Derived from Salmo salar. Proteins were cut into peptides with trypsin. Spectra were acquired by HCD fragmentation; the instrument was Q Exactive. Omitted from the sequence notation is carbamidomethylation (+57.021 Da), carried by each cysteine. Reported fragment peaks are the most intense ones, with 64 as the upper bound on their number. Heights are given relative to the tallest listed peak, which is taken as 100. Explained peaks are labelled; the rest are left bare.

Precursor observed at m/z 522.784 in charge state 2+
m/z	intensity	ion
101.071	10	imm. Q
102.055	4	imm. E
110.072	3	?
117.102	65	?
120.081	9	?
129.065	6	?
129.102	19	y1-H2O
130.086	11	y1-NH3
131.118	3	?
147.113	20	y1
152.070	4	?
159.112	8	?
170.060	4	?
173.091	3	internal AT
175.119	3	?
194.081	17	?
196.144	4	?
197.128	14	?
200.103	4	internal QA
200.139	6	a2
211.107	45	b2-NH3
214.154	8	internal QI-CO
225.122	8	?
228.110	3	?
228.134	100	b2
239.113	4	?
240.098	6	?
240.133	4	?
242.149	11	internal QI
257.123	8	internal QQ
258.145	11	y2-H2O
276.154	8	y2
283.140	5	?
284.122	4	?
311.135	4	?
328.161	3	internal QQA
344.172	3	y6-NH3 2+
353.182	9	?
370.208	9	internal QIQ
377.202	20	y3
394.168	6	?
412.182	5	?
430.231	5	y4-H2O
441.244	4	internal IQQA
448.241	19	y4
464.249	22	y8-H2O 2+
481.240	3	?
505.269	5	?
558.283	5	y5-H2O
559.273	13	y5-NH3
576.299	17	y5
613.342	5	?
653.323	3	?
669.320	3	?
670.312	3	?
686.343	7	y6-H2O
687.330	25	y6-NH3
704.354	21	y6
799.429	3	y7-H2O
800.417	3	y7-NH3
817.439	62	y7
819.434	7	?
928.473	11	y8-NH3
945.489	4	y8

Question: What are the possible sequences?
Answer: VQIQQATEK, highly likely, 90%

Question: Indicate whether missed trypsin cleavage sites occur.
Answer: None.